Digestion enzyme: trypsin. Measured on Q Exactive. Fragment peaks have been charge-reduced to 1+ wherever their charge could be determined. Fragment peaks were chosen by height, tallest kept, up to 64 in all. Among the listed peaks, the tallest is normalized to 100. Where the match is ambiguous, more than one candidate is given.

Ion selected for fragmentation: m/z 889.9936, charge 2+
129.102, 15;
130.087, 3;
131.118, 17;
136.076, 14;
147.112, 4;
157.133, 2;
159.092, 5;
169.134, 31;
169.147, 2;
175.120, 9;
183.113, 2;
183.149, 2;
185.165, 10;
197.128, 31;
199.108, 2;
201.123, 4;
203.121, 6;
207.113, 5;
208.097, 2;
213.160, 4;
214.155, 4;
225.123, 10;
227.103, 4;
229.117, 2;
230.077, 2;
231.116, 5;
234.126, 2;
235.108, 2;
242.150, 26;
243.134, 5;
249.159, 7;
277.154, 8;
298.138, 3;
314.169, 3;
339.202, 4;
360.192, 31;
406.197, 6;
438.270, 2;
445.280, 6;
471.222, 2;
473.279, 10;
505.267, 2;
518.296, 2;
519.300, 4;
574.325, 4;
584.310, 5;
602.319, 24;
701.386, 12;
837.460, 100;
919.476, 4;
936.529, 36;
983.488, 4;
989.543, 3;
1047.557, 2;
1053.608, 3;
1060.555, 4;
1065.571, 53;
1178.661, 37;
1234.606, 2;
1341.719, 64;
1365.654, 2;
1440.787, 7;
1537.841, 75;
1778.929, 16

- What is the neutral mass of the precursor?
  1777.973 Da, from (m/z − 1.00728) × 2.

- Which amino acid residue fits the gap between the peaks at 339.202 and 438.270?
  The observed gap, 99.068, agrees with the residue mass of valine (V), 99.068.

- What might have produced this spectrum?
  LQPVYLEVPYFAALR, confident, 99%

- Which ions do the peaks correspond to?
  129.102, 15 [?];
130.087, 3 [?];
131.118, 17 [?];
136.076, 14 [imm(Y)];
147.112, 4 [?];
157.133, 2 [?];
159.092, 5 [?];
169.134, 31 [int PV-CO];
169.147, 2 [?];
175.120, 9 [y1];
183.113, 2 [?];
183.149, 2 [?];
185.165, 10 [?];
197.128, 31 [int PV];
199.108, 2 [?];
201.123, 4 [int EV-CO];
203.121, 6 [?];
207.113, 5 [?];
208.097, 2 [?];
213.160, 4 [?];
214.155, 4 [a2];
225.123, 10 [b2-NH3];
227.103, 4 [?];
229.117, 2 [int EV];
230.077, 2 [?];
231.116, 5 [?];
234.126, 2 [?];
235.108, 2 [?];
242.150, 26 [b2];
243.134, 5 [int LE];
249.159, 7 [int YL-CO];
277.154, 8 [int YL];
298.138, 3 [?];
314.169, 3 [?];
339.202, 4 [b3];
360.192, 31 [int PVY];
406.197, 6 [int YLE];
438.270, 2 [b4];
445.280, 6 [?];
471.222, 2 [?];
473.279, 10 [int PVYL];
505.267, 2 [int VYLE];
518.296, 2 [?];
519.300, 4 [?];
574.325, 4 [?];
584.310, 5 [b5-NH3];
602.319, 24 [int PVYLE];
701.386, 12 [int PVYLEV];
837.460, 100 [y7];
919.476, 4 [?];
936.529, 36 [y8];
983.488, 4 [?];
989.543, 3 [?];
1047.557, 2 [y9-H2O];
1053.608, 3 [?];
1060.555, 4 [?];
1065.571, 53 [y9];
1178.661, 37 [y10];
1234.606, 2 [?];
1341.719, 64 [y11];
1365.654, 2 [?];
1440.787, 7 [y12];
1537.841, 75 [y13];
1778.929, 16 [?]

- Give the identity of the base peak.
  m/z 837.460 = y7; the last 7 residues (PYFAALR), charge 1+.

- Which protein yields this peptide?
  ZU5 domain-containing protein (NEMVEDRAFT_v1g92223, A7RSW5), residues 89 to 103.